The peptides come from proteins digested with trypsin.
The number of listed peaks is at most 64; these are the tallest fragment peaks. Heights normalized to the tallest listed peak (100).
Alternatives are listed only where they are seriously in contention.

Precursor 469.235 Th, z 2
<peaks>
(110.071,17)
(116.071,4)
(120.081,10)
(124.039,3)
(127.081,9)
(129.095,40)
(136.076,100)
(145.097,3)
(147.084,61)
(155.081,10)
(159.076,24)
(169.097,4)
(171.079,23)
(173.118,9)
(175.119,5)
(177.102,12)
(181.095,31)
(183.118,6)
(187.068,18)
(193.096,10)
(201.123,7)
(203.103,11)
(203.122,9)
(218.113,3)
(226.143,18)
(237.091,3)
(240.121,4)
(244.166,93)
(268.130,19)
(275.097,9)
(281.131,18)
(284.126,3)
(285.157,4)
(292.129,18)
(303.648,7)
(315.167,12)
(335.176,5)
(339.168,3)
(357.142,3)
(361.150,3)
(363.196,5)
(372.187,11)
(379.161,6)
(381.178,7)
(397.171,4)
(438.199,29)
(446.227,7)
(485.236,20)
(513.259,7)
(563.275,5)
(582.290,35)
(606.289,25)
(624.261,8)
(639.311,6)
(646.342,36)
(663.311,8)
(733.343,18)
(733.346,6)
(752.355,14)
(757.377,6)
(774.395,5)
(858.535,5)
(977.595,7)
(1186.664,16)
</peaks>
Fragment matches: y2 = 244.166, y4 = 446.227, y6 = 646.342, y7 = 774.395, b2 = 292.129, b3 = 379.161, y7-NH3 = 757.377, b3-H2O = 361.150, Y immonium = 136.076
Call: YQSLSDPK
Chance of being right: 0.98
Formula: C41H64N10O15
Residues the ladder does not order: S5-D6, P7-K8